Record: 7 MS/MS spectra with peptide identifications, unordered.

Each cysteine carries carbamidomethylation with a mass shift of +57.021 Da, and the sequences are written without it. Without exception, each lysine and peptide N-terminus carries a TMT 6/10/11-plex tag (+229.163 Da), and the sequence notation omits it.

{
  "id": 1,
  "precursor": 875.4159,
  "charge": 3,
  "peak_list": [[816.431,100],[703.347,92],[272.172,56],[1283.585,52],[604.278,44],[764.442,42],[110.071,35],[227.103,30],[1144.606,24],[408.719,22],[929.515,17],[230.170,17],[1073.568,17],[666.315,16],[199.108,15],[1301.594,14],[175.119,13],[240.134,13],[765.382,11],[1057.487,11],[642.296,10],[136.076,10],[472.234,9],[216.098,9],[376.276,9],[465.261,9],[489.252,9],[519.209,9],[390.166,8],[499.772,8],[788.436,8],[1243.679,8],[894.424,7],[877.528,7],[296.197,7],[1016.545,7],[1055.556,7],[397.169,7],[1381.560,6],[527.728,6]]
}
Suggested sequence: GSDDVLLSGAVPEYEVGHMS[+79.9663]PR
Posterior probability: 99%
Modified residues: phosphorylation on S20
Elemental formula: C107[13C]4H176N28[15N]O40PS
Observed mass: 2623.226 Da
Matched peaks: 110.071 (immonium H) | 136.076 (immonium Y) | 175.119 (y1) | 199.108 (int(PE-CO)) | 216.098 (int(SGA)) | 227.103 (int(PE)) | 230.170 (cleaved tag) | 272.172 (y2) | 390.166 (int(PEY)) | 472.234 (y4-H3PO4) | 489.252 (b3) | 519.209 (int(PEYE)) | 604.278 (b4) | 642.296 (y11-H3PO4^2+) | 666.315 (y6-H3PO4) | 703.347 (b5) | 765.382 (y7-H3PO4) | 788.436 (a6) | 816.431 (b6) | 894.424 (y8-H3PO4) | 929.515 (b7) | 1016.545 (b8) | 1055.556 (b9-H2O) | 1057.487 (y9-H3PO4) | 1073.568 (b9) | 1144.606 (b10) | 1243.679 (b11) | 1283.585 (y11-H3PO4) | 1381.560 (y11)

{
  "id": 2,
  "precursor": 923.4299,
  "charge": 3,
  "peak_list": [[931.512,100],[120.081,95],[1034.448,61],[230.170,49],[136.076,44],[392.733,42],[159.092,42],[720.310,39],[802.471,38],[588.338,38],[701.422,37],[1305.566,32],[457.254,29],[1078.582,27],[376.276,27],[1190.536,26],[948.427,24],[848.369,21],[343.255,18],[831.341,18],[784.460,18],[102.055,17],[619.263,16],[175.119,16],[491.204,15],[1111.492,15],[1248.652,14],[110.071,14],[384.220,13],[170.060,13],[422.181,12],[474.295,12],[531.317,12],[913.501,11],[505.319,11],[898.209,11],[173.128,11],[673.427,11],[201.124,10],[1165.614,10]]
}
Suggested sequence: IMNLTEFSTVDGVWQTQS[+79.9663]CSR
Posterior probability: 95%
Modified residues: phosphorylation on S18
Elemental formula: C112[13C]4H184N30[15N]O41PS2
Observed mass: 2767.268 Da
Matched peaks: 102.055 (immonium E) | 120.081 (immonium F) | 159.092 (immonium W) | 173.128 (int(TV-CO)) | 175.119 (y1) | 201.124 (int(TV)) | 230.170 (cleaved tag) | 343.255 (b1) | 422.181 (y3) | 474.295 (b2) | 491.204 (y4-H3PO4) | 588.338 (b3) | 619.263 (y5-H3PO4) | 673.427 (a4) | 701.422 (b4) | 720.310 (y6-H3PO4) | 784.460 (b5-H2O) | 802.471 (b5) | 848.369 (y7-H3PO4) | 913.501 (b6-H2O) | 931.512 (b6) | 1078.582 (b7) | 1165.614 (b8) | 1190.536 (y10-H3PO4) | 1248.652 (b9-H2O) | 1305.566 (y11-H3PO4)

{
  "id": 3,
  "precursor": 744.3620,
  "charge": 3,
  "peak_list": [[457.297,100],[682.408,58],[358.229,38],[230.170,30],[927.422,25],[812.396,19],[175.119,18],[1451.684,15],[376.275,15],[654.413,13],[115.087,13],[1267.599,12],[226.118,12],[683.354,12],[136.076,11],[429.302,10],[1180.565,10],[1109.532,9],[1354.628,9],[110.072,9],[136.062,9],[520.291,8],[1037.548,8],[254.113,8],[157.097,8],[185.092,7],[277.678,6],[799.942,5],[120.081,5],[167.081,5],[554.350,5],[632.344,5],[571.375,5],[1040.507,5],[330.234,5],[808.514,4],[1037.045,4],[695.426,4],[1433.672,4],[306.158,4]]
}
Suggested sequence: QVPQPSSAS[+79.9663]LDEYTLMR
Posterior probability: 90%
Not ruled out: QVPQPSS[+79.9663]ASLDEYTLMR - 5%
Localization is not certain.
Modified residues: phosphorylation on S9
Elemental formula: C90[13C]4H153N23[15N]O34PS
Observed mass: 2230.064 Da
Matched peaks (best match): 136.076 (immonium Y) | 157.097 (int(PS-CO)) | 167.081 (int(PS-H2O)) | 175.119 (y1) | 185.092 (int(PS)) | 226.118 (int(PQ)) | 230.170 (cleaved tag) | 306.158 (y2) | 330.234 (a1) | 358.229 (b1) | 429.302 (a2) | 457.297 (b2) | 520.291 (y4) | 554.350 (b3) | 654.413 (a4) | 682.408 (b4) | 683.354 (y5) | 812.396 (y6) | 927.422 (y7) | 1040.507 (y8) | 1109.532 (y9-H3PO4) | 1180.565 (y10-H3PO4) | 1267.599 (y11-H3PO4) | 1354.628 (y12-H3PO4) | 1451.684 (y13-H3PO4)

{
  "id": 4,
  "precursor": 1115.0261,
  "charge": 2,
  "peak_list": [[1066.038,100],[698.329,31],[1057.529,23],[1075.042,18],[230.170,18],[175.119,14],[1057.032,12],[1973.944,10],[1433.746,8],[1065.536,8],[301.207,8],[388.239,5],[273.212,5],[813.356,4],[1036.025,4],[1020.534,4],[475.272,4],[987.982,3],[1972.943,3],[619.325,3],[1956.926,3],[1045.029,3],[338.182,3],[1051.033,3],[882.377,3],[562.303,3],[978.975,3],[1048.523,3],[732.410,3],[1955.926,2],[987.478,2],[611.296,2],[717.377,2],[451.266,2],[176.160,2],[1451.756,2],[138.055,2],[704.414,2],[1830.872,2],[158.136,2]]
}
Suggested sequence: ASSSGLCKS[+79.9663]DSCLYR
Posterior probability: 99%
Modified residues: phosphorylation on S9
Elemental formula: C83[13C]8H152N23[15N]2O33PS2
Observed mass: 2228.038 Da
Matched peaks: 175.119 (y1) | 230.170 (cleaved tag) | 273.212 (a1) | 301.207 (b1) | 338.182 (y2) | 388.239 (b2) | 451.266 (y3) | 475.272 (b3) | 562.303 (b4) | 611.296 (y4) | 619.325 (b5) | 698.329 (y5) | 704.414 (a6) | 717.377 (b10-H3PO4^2+) | 732.410 (b6) | 813.356 (y6) | 882.377 (y7-H3PO4) | 978.975 (b14-H3PO4^2+) | 1066.038 (parent-H3PO4^2+) | 1433.746 (b10-H3PO4) | 1830.872 (y14-H3PO4)

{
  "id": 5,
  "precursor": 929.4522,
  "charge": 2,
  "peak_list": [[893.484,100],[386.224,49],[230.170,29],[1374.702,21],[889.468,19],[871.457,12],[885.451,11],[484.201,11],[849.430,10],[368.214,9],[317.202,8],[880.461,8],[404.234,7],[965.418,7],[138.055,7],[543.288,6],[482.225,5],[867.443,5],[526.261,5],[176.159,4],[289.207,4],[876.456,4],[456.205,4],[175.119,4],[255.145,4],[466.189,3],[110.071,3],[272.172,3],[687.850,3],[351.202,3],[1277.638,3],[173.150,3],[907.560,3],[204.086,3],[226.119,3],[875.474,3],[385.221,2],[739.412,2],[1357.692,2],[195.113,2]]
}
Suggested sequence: SS[+79.9663]PPATDPGPVPSSPR
Posterior probability: 99%
Modified residues: phosphorylation on S2
Elemental formula: C74[13C]4H126N20[15N]O29P
Observed mass: 1856.890 Da
Matched peaks: 175.119 (y1) | 195.113 (int(PP)) | 230.170 (cleaved tag) | 255.145 (y2-NH3) | 272.172 (y2) | 289.207 (a1) | 317.202 (b1) | 351.202 (int(PGPV)) | 386.224 (b2-H3PO4) | 456.205 (a2) | 466.189 (b2-H2O) | 482.225 (int(PPATD)) | 484.201 (b2) | 526.261 (y5-NH3) | 543.288 (y5) | 687.850 (y14^2+) | 739.412 (y7) | 867.443 (b7-H3PO4) | 875.474 (y9-H2O) | 876.456 (y9-NH3) | 880.461 (parent-H3PO4^2+) | 893.484 (y9) | 965.418 (b7) | 1277.638 (y13) | 1374.702 (y14)

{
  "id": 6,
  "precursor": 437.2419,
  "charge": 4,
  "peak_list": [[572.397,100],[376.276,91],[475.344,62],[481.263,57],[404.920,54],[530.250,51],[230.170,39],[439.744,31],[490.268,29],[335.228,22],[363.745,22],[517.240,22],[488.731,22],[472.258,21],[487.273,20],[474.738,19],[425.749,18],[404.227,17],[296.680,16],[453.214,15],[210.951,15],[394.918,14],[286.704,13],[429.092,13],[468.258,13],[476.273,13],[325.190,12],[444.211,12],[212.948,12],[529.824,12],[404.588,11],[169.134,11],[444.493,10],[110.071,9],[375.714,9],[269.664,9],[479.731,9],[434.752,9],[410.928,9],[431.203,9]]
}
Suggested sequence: RHS[+79.9663]GTGATPPVK
Posterior probability: 98%
Modified residues: phosphorylation on S3
Elemental formula: C67[13C]8H127N20[15N]2O23P
Observed mass: 1744.938 Da
Matched peaks: 110.071 (immonium H) | 230.170 (cleaved tag) | 286.704 (y3^2+) | 296.680 (b3-H3PO4^2+) | 325.190 (b4-H3PO4^2+) | 335.228 (y4^2+) | 375.714 (b5-H3PO4^2+) | 376.276 (y1) | 404.227 (b6-H3PO4^2+) | 439.744 (b7-H3PO4^2+) | 444.211 (b6-H2O^2+) | 453.214 (b6^2+) | 475.344 (y2) | 479.731 (b7-H2O^2+) | 488.731 (b7^2+) | 490.268 (b8-H3PO4^2+) | 530.250 (b8-H2O^2+) | 572.397 (y3)

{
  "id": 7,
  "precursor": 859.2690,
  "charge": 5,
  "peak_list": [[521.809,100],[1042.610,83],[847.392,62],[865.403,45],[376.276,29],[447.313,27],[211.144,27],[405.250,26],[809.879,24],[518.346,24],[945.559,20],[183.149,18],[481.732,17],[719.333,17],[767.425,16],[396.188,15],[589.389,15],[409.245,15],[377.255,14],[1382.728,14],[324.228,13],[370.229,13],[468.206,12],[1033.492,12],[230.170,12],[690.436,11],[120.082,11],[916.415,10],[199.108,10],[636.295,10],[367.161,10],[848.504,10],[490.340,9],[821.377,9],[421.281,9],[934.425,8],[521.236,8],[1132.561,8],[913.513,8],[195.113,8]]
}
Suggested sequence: AS[+79.9663]PATQPPPLLPPSNPGPDATVVGSAPTPLLPPSATAAAK
Posterior probability: 90%
Modified residues: phosphorylation on S2
Elemental formula: C185[13C]8H314N45[15N]2O60P
Observed mass: 4291.309 Da
Matched peaks: 183.149 (int(PL-CO)) | 195.113 (int(PP)) | 199.108 (int(PT)) | 211.144 (int(PL)) | 230.170 (cleaved tag) | 324.228 (int(PLL)) | 367.161 (int(PGPD)) | 370.229 (b2-H3PO4) | 376.276 (y1) | 396.188 (int(PPSN)) | 405.250 (int(PPPL)) | 409.245 (int(PTPL)) | 421.281 (int(PPLL)) | 447.313 (y2) | 468.206 (b2) | 518.346 (y3) | 521.809 (y9^2+) | 589.389 (y4) | 636.295 (b4) | 690.436 (y5) | 719.333 (b5-H2O) | 767.425 (b6-H3PO4) | 847.392 (b6-H2O) | 848.504 (y7) | 865.403 (b6) | 945.559 (y8) | 1042.610 (y9) | 1382.728 (b11)

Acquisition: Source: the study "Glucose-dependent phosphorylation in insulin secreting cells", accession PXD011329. Taxon: Rattus norvegicus. Peptides were generated by digestion with trypsin. The spectra were recorded on LTQ Orbitrap Elite.